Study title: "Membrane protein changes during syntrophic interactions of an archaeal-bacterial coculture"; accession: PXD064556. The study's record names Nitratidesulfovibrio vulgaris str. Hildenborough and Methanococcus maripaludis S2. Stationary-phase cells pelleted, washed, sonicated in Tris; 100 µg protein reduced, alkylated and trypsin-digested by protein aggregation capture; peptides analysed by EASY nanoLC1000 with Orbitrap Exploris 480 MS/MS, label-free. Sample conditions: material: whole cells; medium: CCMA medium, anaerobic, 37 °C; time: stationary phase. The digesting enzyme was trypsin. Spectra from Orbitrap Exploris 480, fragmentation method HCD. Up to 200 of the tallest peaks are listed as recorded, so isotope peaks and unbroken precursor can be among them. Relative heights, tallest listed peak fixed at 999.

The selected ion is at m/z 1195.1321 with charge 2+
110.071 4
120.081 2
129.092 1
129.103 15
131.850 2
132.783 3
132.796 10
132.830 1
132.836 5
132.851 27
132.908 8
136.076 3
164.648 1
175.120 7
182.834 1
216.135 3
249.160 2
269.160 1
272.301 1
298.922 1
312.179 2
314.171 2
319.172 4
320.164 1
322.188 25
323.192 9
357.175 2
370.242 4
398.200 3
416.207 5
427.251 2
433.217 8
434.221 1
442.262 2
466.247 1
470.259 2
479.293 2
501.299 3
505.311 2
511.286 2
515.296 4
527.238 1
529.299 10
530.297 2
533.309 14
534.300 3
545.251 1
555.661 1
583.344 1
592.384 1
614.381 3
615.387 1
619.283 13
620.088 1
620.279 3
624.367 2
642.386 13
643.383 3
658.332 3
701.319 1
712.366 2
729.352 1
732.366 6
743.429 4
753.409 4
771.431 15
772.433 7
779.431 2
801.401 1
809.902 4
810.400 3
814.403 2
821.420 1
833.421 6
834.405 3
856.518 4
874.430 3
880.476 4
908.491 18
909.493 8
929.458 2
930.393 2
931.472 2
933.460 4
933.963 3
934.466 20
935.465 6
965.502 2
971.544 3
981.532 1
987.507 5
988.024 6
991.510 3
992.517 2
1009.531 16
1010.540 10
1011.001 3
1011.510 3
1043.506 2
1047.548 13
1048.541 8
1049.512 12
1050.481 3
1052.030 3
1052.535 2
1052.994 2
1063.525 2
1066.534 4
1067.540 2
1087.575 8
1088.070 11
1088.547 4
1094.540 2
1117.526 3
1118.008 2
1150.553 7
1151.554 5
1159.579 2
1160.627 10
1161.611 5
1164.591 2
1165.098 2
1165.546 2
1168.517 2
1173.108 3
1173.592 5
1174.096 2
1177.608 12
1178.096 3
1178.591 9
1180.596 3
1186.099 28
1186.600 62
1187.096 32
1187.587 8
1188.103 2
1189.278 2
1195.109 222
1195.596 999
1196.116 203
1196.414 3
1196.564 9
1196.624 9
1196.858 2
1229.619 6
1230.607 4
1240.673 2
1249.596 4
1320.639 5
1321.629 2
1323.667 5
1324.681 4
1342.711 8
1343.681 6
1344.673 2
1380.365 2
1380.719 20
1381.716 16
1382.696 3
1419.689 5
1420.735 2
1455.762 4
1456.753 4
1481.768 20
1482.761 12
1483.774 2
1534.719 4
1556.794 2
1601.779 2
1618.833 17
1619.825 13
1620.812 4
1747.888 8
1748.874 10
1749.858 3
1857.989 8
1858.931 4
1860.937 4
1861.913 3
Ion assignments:
110.071 → immonium H
136.076 → immonium Y
175.120 → y(1)
216.135 → b(2)
269.160 → b(3)-H2O
314.171 → internal AEL
319.172 → y(3)
398.200 → b(4)-H2O
416.207 → b(4)
433.217 → y(4)
434.221 → y(4) 13C
511.286 → b(5)-H2O
529.299 → b(5)
619.283 → y(6)
624.367 → b(6)-H2O
642.386 → b(6)
643.383 → b(6) 13C
732.366 → y(7)
743.429 → a(7)
753.409 → b(7)-H2O
771.431 → b(7)
772.433 → b(7) 13C
801.401 → y(15)-NH3(2+)
809.902 → y(15)(2+)
810.400 → y(15)(2+) 13C
833.421 → y(8)
874.430 → y(16)(2+)
908.491 → b(8)
909.493 → b(8) 13C
934.466 → y(9)
935.465 → y(9) 13C
987.507 → y(18)(2+)
991.510 → b(9)-H2O
992.517 → b(9)-H2O 13C
1009.531 → b(9)
1010.540 → b(9) 13C
1043.506 → y(19)-NH3(2+)
1047.548 → y(10)
1049.512 → b(10)-NH3
1052.030 → y(19)(2+)
1052.535 → y(19)(2+) 13C
1066.534 → b(10)
1067.540 → b(10) 13C
1087.575 → y(20)(2+)
1088.070 → y(20)(2+) 13C
1160.627 → y(11)
1186.099 → prec-H2O(2+)
1186.600 → prec-NH3(2+)
1187.096 → prec-NH3(2+) 13C
1229.619 → b(11)
1323.667 → y(12)
1324.681 → y(12) 13C
1342.711 → b(12)
1380.719 → y(13)
1381.716 → y(13) 13C
1455.762 → b(13)
1456.753 → b(13) 13C
1481.768 → y(14)
1482.761 → y(14) 13C
1483.774 → y(14) 13C2
1601.779 → y(15)-NH3
1618.833 → y(15)
1619.825 → y(15) 13C
1747.888 → y(16)
1860.937 → y(17)
Candidates, best first:
1. SKAELLEHTGYIITTLGENGSR (near certain)
Intensity explained: 23%; Bond coverage: 18 of 21; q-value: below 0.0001; Source protein: Carbohydrate kinase, PfkB family (DVU_0988, Q72DE1); Location: 206-227; Taxon: Nitratidesulfovibrio vulgaris; Neutral mass: 2388.250 Da; Residues whose order the peaks leave open: S1-K2, G17-E18, G20-S21